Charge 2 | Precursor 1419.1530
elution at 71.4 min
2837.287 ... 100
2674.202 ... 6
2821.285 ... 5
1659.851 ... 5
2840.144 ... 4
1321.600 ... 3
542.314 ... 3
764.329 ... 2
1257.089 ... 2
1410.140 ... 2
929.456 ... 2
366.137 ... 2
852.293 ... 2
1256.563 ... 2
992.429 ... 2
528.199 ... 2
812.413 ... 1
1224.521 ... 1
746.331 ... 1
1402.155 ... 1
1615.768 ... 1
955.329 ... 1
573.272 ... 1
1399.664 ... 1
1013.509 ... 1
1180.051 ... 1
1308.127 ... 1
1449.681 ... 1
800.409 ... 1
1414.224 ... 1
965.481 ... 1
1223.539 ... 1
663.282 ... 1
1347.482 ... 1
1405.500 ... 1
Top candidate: ETVIVEEQTEETQVTEEVTEEEEK (prob. 0.90)
Mods: none
Chemical formula: C117H189N27O54
Precursor error: +1.5 ppm
Cleavages seen: 8 of 23
Protein: Neurofilament heavy polypeptide (NEFH, P12036)
Location: 453-476
Protein's organism: Homo sapiens
Neutral mass: 2836.291 Da
Order not fixed by the main ion series: E1-V5, Q8-T12, T15-E16, E17-V18, E20-K24
Ion assignments:
663.282 y5
764.329 y6
992.429 y8
1321.600 y11
1449.681 y12
542.314 b5
800.409 b7
1615.768 b14
746.331 y6-H2O
2674.202 b23-NH3
1410.140 precursor-H2O 2+
2837.287 precursor

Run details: The sample was taken from Homo sapiens. The proteins had been digested by trypsin. MS/MS acquired on timsTOF Pro.